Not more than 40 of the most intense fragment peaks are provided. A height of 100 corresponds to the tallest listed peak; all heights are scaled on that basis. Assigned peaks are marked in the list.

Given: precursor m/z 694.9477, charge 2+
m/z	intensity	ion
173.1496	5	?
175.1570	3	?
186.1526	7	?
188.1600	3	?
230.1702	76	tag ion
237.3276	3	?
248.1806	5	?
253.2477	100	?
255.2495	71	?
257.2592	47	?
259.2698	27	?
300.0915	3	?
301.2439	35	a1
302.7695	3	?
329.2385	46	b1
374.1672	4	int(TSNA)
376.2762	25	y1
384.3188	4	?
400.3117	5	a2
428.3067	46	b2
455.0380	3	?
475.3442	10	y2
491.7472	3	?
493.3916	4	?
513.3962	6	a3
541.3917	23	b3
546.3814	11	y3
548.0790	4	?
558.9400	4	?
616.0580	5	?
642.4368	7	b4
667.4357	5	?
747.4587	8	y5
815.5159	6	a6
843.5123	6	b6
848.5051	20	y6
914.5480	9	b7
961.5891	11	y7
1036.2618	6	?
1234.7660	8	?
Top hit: [+229.1629]-VVITSNAVK[+229.1629] (99%)
Mods: a TMT 6/10/11-plex tag on the N-terminus and a TMT 6/10/11-plex tag on K9; Elemental formula: C57[13C]8H115N13[15N]2O17; Mass error: +0.3 ppm; Intensity explained: 52%; Bond coverage: 7 of 8; Organism: Pisum sativum; Residues whose order the peaks leave open: S5-N6

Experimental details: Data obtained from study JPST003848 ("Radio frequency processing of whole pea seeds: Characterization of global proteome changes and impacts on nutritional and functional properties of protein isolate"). The sample was sourced from Lathyrus oleraceus subsp. oleraceus. Conditions of this sample: material: seed protein isolate. Proteins were proteolysed with trypsin. Instrument = Q Exactive.